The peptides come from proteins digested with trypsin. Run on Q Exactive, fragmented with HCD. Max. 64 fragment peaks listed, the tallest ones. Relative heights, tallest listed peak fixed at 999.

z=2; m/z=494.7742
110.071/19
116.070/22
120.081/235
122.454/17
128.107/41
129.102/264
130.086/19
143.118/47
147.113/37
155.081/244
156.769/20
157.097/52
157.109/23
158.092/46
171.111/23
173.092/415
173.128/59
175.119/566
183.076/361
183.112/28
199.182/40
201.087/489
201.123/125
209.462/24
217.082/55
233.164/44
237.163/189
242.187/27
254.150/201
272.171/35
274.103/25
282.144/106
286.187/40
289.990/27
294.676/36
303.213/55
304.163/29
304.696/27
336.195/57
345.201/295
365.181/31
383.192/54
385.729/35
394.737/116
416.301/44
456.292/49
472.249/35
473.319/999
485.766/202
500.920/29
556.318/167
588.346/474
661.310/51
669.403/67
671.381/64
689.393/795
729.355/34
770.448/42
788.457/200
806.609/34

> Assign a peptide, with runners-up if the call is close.
EAVTDGLKR
Confidence: 99%

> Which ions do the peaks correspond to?
internal AV-CO 143.118
y1-H2O 157.109
y1-NH3 158.092
internal AV 171.111
a2 173.092
internal VT-CO 173.128
y1 175.119
b2-H2O 183.076
internal VT-H2O 183.112
b2 201.087
internal VT 201.123
internal TD 217.082
y4^2 237.163
internal LK 242.187
internal TDG 274.103
b3-H2O 282.144
y2-NH3 286.187
y5^2 294.676
y2 303.213
y6-H2O^2 336.195
y6^2 345.201
b4-H2O 383.192
y7-H2O^2 385.729
y7^2 394.737
y3 416.301
y4-NH3 456.292
y4 473.319
precursor-H2O^2 485.766
y5 588.346
y6-H2O 671.381
y6 689.393
y7-H2O 770.448
y7 788.457

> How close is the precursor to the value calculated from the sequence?
Expected m/z 494.7747; deviation -1.1 ppm.

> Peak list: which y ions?
y1, y2, y3, y4, y5, y6 and y7.

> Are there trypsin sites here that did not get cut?
1, namely after K8.

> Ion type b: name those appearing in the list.
b2.